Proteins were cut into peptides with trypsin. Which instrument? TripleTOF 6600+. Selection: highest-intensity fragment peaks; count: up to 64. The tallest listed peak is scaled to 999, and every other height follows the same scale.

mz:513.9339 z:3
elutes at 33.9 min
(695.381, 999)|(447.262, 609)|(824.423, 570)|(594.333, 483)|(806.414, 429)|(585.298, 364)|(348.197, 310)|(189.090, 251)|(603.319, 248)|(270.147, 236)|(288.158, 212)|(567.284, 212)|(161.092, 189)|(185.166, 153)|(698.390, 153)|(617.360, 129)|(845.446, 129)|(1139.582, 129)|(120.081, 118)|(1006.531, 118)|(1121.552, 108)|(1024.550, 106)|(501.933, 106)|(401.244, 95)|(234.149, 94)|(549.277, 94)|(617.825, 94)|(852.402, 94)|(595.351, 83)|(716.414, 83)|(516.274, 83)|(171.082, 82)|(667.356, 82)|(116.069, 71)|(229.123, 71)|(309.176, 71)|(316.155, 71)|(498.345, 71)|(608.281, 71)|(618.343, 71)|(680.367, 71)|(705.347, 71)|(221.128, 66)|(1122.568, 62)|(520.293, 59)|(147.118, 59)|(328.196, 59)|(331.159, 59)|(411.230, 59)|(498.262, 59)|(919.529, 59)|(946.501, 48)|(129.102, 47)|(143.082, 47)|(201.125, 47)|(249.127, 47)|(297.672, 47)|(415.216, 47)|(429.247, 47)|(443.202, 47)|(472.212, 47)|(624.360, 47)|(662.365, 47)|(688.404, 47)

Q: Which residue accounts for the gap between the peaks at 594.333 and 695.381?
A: The spacing comes out at 101.048. That corresponds to threonine (T), residue mass 101.048.

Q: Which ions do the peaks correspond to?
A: y2 (234.149), y3 (348.197), y4 (447.262), y5 (594.333), y5++ (297.672), y6 (695.381), y7 (824.423), y9 (1024.550), y10 (1139.582), b2 (189.090), b3 (288.158), b4 (401.244), b5 (516.274), b8 (845.446), y1-H2O (129.102), y4-H2O (429.247), y7-H2O (806.414), y9-H2O (1006.531), y10-H2O (1121.552), y11-H2O++ (617.825), y12-H2O++ (667.356), b2-H2O (171.082), b3-H2O (270.147), b5-H2O (498.262), b6-H2O (585.298), b7-H2O (698.390), a2 (161.092), TV internal (201.125), ID internal (229.123), TF internal (249.127), IDS internal (316.155), F immonium (120.081)

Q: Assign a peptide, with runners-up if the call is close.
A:
- STVIDSLETFVNSK [almost certain, 99%]